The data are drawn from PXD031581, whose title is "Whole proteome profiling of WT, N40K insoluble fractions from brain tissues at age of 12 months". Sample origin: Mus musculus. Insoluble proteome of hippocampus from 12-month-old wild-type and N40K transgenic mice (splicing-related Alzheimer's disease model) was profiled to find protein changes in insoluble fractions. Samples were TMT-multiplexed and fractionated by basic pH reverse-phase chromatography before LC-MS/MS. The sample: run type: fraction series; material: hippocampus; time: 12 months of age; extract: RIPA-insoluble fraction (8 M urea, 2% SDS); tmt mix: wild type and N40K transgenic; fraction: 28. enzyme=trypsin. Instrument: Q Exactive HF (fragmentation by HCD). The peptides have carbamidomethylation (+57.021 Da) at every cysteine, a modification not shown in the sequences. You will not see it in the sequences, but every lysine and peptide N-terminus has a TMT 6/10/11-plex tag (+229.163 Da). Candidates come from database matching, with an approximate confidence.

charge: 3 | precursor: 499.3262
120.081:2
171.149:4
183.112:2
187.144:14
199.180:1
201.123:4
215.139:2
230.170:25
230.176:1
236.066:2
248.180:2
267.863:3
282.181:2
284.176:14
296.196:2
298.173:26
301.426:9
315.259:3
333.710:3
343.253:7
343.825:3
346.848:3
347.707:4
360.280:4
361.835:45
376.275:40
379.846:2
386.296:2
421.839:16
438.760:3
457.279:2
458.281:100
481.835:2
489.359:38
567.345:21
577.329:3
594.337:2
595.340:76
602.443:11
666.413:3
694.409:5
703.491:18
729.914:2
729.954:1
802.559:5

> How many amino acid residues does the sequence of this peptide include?
9 amino acid residues.

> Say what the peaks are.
{"int(VT-H2O)": 183.11, "int(TI-CO)": 187.14, "int(VT)": 201.12, "int(TI)": 215.14, "tag ion": 230.17, "b3++": 298.17, "a1": 315.26, "b1": 343.25, "b4++": 347.71, "y1": 376.28, "b6-H2O++": 438.76, "b2": 458.28, "y2": 489.36, "a3": 567.35, "b3-H2O": 577.33, "b3": 595.34, "y3": 602.44, "a4": 666.41, "b4": 694.41, "y4": 703.49, "y5": 802.56}

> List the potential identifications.
LDHVVTIIK
Probability: 99%
Lower-ranked matches: nothing close

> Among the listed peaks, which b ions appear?
b1, b2, b3 and b4.

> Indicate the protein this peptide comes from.
Protein arginine N-methyltransferase 1 (Prmt1, Q9JIF0), residues 135 to 143.